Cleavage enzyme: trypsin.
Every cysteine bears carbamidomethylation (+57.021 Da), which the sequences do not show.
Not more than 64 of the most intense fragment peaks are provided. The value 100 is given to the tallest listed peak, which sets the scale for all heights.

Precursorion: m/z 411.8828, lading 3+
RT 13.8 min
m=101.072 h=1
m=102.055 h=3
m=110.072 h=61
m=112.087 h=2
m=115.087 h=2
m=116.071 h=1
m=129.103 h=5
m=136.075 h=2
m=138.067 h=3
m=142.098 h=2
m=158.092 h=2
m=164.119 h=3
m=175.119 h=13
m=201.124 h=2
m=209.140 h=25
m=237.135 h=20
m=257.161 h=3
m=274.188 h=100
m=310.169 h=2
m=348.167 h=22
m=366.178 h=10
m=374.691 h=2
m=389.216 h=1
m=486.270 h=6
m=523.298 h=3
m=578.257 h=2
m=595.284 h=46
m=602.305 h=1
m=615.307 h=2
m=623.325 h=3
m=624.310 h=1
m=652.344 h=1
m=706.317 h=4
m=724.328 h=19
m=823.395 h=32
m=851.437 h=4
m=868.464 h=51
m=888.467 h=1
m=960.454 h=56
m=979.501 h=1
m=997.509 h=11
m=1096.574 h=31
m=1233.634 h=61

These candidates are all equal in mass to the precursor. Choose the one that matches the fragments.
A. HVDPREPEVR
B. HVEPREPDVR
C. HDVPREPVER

B = HVEPREPDVR.

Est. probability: 99%
Assigned peaks:
| m/z | ion |
|---|---|
| 175.119 | y1 +R |
| 274.188 | y2 +V |
| 389.216 | y3 +D |
| 486.270 | y4 +P |
| 615.307 | y5 +E |
| 868.464 | y7 +PR |
| 997.509 | y8 +E |
| 1096.574 | y9 +V |
| 237.135 | b2 +HV |
| 366.178 | b3 +E |
| 310.169 | b5^2 +PR |
| 374.691 | b6^2 +E |
| 960.454 | b8 +PD |
| 158.092 | y1-NH3 |
| 257.161 | y2-NH3 |
| 851.437 | y7-NH3 |
| 979.501 | y8-H2O |
| 348.167 | b3-H2O |
| 602.305 | b5-NH3 |
| 209.140 | a2 |
| 1233.634 | prec |
| 595.284 | int. PREPD |
| 102.055 | immonium E |
| 110.072 | immonium H |
| 112.087 | immonium R-NH3 |